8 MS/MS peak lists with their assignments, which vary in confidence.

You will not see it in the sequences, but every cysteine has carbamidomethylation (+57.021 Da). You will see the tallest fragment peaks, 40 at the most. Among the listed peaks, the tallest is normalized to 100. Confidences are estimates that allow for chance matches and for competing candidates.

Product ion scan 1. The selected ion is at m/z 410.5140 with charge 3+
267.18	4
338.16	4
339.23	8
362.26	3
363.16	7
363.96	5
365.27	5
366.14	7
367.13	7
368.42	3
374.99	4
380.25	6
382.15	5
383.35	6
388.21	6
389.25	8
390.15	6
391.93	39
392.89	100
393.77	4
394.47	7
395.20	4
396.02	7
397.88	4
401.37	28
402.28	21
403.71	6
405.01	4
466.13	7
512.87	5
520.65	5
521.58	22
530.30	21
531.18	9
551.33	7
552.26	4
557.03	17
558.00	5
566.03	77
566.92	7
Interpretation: no peptide assigned
Observed mass: 1228.520 Da

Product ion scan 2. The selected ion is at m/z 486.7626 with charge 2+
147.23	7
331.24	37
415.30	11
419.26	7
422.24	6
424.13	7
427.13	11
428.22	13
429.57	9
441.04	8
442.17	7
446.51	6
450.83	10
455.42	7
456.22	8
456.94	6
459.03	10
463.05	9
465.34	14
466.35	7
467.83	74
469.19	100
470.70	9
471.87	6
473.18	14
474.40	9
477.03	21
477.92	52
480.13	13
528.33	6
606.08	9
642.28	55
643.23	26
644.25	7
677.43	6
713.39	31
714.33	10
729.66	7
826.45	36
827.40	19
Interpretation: YS[+79.9663]VALVLK [0.40]; Y[+79.9663]SVALVLK [0.10]; other [0.50]
Positional isomers that this scan does not fully resolve.
Observed mass: 971.511 Da
Marked peaks (first sequence):
147.23	7	y_1
331.24	37	b_2
415.30	11	?
419.26	7	?
422.24	6	?
424.13	7	?
427.13	11	?
428.22	13	?
429.57	9	?
441.04	8	?
442.17	7	?
446.51	6	?
450.83	10	?
455.42	7	y_4-NH3
456.22	8	?
456.94	6	?
459.03	10	?
463.05	9	?
465.34	14	?
466.35	7	?
467.83	74	?
469.19	100	?
470.70	9	?
471.87	6	?
473.18	14	a_4
474.40	9	?
477.03	21	?
477.92	52	parent-H2O^2+
480.13	13	?
528.33	6	?
606.08	9	?
642.28	55	y_6
643.23	26	y_6 isotope
644.25	7	?
677.43	6	?
713.39	31	b_6
714.33	10	b_6 isotope
729.66	7	?
826.45	36	b_7
827.40	19	b_7 isotope

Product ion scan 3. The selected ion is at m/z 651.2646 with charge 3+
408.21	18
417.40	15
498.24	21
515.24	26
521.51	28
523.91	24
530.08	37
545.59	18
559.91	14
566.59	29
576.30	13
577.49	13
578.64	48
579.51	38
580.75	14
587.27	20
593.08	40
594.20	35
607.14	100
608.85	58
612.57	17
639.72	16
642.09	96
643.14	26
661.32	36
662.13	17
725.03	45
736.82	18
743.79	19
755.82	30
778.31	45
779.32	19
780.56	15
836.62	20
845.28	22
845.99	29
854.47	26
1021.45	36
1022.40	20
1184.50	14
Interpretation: RQQYSDQDYHS[+79.9663]STEK [0.55]; RQQYSDQDYHSS[+79.9663]TEK [0.35]; RQQYSDQDYHSST[+79.9663]EK [0.10]
Positional isomers that this scan does not fully resolve.
Observed mass: 1950.772 Da
Marked peaks (first sequence):
408.21	18	?
417.40	15	y_7-H3PO4^2+
498.24	21	?
515.24	26	?
521.51	28	?
523.91	24	y_8^2+
530.08	37	?
545.59	18	?
559.91	14	b_13^3+
566.59	29	?
576.30	13	b_4
577.49	13	?
578.64	48	?
579.51	38	?
580.75	14	?
587.27	20	?
593.08	40	b_9^2+
594.20	35	?
607.14	100	?
608.85	58	?
612.57	17	?
639.72	16	y_11-H3PO4^2+
642.09	96	?
643.14	26	?
661.32	36	b_10^2+
662.13	17	?
725.03	45	?
736.82	18	?
743.79	19	?
755.82	30	?
778.31	45	b_6
779.32	19	b_6 isotope
780.56	15	?
836.62	20	?
845.28	22	?
845.99	29	?
854.47	26	b_14-H3PO4^2+
1021.45	36	b_8
1022.40	20	b_8 isotope
1184.50	14	b_9

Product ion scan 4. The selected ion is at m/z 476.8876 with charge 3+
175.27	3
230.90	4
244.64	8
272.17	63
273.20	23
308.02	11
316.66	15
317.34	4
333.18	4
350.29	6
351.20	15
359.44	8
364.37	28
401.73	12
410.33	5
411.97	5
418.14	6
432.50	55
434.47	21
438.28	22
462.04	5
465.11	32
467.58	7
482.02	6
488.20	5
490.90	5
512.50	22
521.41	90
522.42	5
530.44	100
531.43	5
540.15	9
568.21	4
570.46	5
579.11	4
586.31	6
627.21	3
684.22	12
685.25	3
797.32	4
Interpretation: RGHHGSLGTSS[+79.9663]PR [0.85]; RGHHGSLGTS[+79.9663]SPR [0.10]
Positional isomers that this scan does not fully resolve.
Matched intensity: 48%; Observed mass: 1427.641 Da
Marked peaks (first sequence):
175.27	3	y_1
230.90	4	?
244.64	8	b_4^2+
272.17	63	y_2
273.20	23	?
308.02	11	b_6-H2O^2+ or b_6-NH3^2+
316.66	15	b_6^2+
317.34	4	?
333.18	4	b_3-H2O
350.29	6	y_7-H3PO4^2+
351.20	15	b_3
359.44	8	?
364.37	28	b_7-H2O^2+
401.73	12	b_8^2+
410.33	5	?
411.97	5	?
418.14	6	?
432.50	55	?
434.47	21	?
438.28	22	?
462.04	5	?
465.11	32	?
467.58	7	?
482.02	6	?
488.20	5	b_4
490.90	5	y_10-H3PO4^2+
512.50	22	?
521.41	90	?
522.42	5	?
530.44	100	b_11-H3PO4^2+
531.43	5	?
540.15	9	y_10^2+
568.21	4	?
570.46	5	?
579.11	4	?
586.31	6	y_6-H3PO4
627.21	3	y_5
684.22	12	y_6
685.25	3	y_6 isotope
797.32	4	y_7

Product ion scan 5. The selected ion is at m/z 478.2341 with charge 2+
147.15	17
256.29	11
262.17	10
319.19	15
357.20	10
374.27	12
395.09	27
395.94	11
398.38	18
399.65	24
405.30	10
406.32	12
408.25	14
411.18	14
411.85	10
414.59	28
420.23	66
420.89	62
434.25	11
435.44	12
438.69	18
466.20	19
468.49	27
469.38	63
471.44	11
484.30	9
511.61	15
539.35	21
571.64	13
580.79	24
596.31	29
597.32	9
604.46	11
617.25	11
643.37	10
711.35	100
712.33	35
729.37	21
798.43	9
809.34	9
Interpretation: KAT[+79.9663]KGQDK [0.90]; RSLS[+79.9663]LGDK [0.05]
Matched intensity: 37%; Observed mass: 954.454 Da
Marked peaks (first sequence):
147.15	17	y_1
256.29	11	?
262.17	10	y_2
319.19	15	?
357.20	10	?
374.27	12	?
395.09	27	?
395.94	11	?
398.38	18	?
399.65	24	?
405.30	10	b_7^2+ or y_7-H2O^2+
406.32	12	?
408.25	14	?
411.18	14	b_4-H3PO4
411.85	10	?
414.59	28	?
420.23	66	?
420.89	62	?
434.25	11	?
435.44	12	?
438.69	18	?
466.20	19	?
468.49	27	?
469.38	63	parent-H2O^2+
471.44	11	?
484.30	9	?
511.61	15	?
539.35	21	?
571.64	13	?
580.79	24	?
596.31	29	b_6-H3PO4
597.32	9	b_6-H3PO4 isotope
604.46	11	?
617.25	11	?
643.37	10	?
711.35	100	b_7-H3PO4
712.33	35	b_7-H3PO4 isotope
729.37	21	y_7-H3PO4
798.43	9	?
809.34	9	b_7

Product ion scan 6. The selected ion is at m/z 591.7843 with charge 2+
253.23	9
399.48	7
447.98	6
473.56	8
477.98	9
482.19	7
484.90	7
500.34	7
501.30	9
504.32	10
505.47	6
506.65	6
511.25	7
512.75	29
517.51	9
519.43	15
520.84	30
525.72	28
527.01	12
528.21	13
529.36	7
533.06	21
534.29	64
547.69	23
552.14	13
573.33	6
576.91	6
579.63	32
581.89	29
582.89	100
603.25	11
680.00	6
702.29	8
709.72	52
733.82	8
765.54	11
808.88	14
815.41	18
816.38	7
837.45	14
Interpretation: IRIES[+79.9663]QNSR [0.85]; IRIESQNS[+79.9663]R [0.15]
Positional isomers that this scan does not fully resolve.
Matched intensity: 23%; Observed mass: 1181.554 Da
Marked peaks (first sequence):
253.23	9	b_2-NH3
399.48	7	?
447.98	6	?
473.56	8	?
477.98	9	?
482.19	7	?
484.90	7	?
500.34	7	?
501.30	9	?
504.32	10	y_4
505.47	6	?
506.65	6	?
511.25	7	?
512.75	29	?
517.51	9	?
519.43	15	?
520.84	30	?
525.72	28	?
527.01	12	?
528.21	13	?
529.36	7	?
533.06	21	?
534.29	64	?
547.69	23	?
552.14	13	?
573.33	6	y_5-H3PO4
576.91	6	?
579.63	32	?
581.89	29	?
582.89	100	parent-H2O^2+
603.25	11	?
680.00	6	?
702.29	8	y_6-H3PO4
709.72	52	?
733.82	8	?
765.54	11	?
808.88	14	?
815.41	18	y_7-H3PO4
816.38	7	y_7-H3PO4 isotope
837.45	14	?

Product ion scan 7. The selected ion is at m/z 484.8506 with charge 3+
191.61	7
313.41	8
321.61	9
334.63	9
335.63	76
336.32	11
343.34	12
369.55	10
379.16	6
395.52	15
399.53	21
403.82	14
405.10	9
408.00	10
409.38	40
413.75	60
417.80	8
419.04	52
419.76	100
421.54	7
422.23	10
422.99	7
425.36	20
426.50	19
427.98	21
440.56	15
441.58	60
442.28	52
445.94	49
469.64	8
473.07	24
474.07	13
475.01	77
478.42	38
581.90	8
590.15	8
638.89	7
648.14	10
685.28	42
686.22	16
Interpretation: no confident match
Observed mass: 1451.530 Da

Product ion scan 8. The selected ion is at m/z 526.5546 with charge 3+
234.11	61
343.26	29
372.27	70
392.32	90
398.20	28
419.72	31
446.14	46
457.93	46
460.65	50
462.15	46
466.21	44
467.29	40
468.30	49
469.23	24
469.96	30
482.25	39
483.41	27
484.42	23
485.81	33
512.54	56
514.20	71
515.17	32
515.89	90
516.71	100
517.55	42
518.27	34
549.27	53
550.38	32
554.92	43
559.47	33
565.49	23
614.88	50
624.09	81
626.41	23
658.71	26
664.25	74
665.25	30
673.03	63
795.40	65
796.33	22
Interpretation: RSKS[+79.9663]EDMDSVESK [0.65]; RS[+79.9663]KSEDMDSVESK [0.30]
Positional isomers that this scan does not fully resolve.
Observed mass: 1576.642 Da
Marked peaks (first sequence):
234.11	61	y_2
343.26	29	b_6-H3PO4^2+
372.27	70	b_3
392.32	90	b_6^2+
398.20	28	y_7^2+
419.72	31	?
446.14	46	?
457.93	46	b_7^2+
460.65	50	?
462.15	46	y_4
466.21	44	b_8-H3PO4^2+
467.29	40	?
468.30	49	?
469.23	24	?
469.96	30	?
482.25	39	?
483.41	27	?
484.42	23	?
485.81	33	?
512.54	56	?
514.20	71	?
515.17	32	?
515.89	90	?
516.71	100	?
517.55	42	?
518.27	34	?
549.27	53	y_5
550.38	32	?
554.92	43	?
559.47	33	b_10-H3PO4^2+
565.49	23	?
614.88	50	?
624.09	81	?
626.41	23	?
658.71	26	y_11-H2O^2+
664.25	74	y_6
665.25	30	y_6 isotope
673.03	63	b_11^2+
795.40	65	y_7
796.33	22	y_7 isotope

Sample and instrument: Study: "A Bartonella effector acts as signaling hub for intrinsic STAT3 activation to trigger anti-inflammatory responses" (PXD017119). Species of origin: Mus musculus. Mouse dendritic-like JAWS II cells were induced to express GFP-fused Bartonella henselae effector BepD constructs. Phosphoproteomics was used to identify signaling changes, including STAT3 stimulation. The experiment used LTQ Orbitrap Elite as its mass spectrometer. Fragment m/z values are accurate only to about 0.5.